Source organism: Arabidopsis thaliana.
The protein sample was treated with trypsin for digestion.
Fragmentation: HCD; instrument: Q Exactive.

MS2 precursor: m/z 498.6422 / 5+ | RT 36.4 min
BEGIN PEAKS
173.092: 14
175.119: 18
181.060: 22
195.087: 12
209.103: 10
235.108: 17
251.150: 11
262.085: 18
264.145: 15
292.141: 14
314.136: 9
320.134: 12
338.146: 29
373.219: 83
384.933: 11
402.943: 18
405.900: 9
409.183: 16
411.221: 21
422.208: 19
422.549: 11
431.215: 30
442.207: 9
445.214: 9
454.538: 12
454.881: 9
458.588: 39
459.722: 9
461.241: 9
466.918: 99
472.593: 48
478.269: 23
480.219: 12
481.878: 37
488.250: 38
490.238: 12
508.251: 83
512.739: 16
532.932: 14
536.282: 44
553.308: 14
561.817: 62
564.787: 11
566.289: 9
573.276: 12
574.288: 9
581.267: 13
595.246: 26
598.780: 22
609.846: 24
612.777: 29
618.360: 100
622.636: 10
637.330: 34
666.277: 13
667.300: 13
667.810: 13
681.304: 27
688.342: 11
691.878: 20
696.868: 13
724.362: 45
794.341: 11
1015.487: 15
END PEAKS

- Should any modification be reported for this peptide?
  No, nothing to report.

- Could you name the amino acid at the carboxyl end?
  R, arginine.

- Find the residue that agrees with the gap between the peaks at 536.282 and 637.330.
  A difference of 101.048 is observed; it matches threonine (T), residue mass 101.048.

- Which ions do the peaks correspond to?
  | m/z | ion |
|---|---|
| 173.092 | a2 |
| 175.119 | y1 |
| 195.087 | int(HG) |
| 209.103 | int(HA) |
| 251.150 | int(HL) |
| 292.141 | int(PGH) |
| 320.134 | b3-H2O |
| 338.146 | b3 |
| 373.219 | y3 |
| 409.183 | b4 |
| 422.208 | y7-H2O++ |
| 422.549 | y11+++ |
| 431.215 | y7++ |
| 454.538 | b13+++ |
| 459.722 | y8++ |
| 480.219 | b5 |
| 508.251 | y9++ |
| 532.932 | y14+++ |
| 536.282 | y4 |
| 564.787 | y10++ |
| 595.246 | b6 |
| 612.777 | b12++ |
| 637.330 | y5 |
| 666.277 | b7 |
| 681.304 | b13++ |
| 724.362 | y6 |
| 794.341 | b8 |
| 1015.487 | y9 |

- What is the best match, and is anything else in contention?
  AEHAADAQVHGHHLPGHSTYPTR [99%]

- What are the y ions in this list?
  y1, y3, y4, y5, y6, y7, y8, y9, y10, y11 and y14.

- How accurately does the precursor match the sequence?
  The deviation from the calculated m/z of 498.6422 is +0.1 ppm.